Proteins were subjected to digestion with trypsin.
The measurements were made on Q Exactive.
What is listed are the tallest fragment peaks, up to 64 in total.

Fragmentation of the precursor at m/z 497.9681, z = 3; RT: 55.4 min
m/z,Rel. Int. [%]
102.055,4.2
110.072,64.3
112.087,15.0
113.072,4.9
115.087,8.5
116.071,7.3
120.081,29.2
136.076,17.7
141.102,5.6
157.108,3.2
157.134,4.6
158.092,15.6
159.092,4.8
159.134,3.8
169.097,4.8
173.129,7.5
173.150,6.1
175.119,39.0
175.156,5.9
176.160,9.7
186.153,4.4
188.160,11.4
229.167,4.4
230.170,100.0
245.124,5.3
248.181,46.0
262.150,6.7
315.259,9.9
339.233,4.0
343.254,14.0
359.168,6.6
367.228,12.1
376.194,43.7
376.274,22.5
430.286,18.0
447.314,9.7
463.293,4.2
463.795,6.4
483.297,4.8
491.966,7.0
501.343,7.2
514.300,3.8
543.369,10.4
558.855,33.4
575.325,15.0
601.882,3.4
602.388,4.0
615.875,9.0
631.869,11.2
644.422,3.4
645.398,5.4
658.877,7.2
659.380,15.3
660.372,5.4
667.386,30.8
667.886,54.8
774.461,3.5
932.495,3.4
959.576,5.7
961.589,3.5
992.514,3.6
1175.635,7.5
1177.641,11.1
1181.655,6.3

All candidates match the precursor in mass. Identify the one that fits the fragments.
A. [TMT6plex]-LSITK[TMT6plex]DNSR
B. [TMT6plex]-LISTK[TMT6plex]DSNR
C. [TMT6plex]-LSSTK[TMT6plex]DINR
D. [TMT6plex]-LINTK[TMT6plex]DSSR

A; [TMT6plex]-LSITK[TMT6plex]DNSR. Totals of matched b and y ions: 11 for A, 9 for B, 5 for C and 6 for D.

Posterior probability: 99%
Peak annotations:
* 112.087 = immonium R-17
* 157.108 = y1-18
* 158.092 = y1-17
* 175.119 = y1
* 230.170 = cleaved tag
* 245.124 = y2-17
* 262.150 = y2
* 315.259 = a1
* 343.254 = b1
* 359.168 = y3-17
* 376.194 = y3
* 430.286 = b2
* 491.966 = precursor-18^3+
* 501.343 = b5^2+
* 543.369 = b3
* 558.855 = b6^2+
* 575.325 = y8^2+
* 615.875 = b7^2+
* 644.422 = b4
* 932.495 = y6-17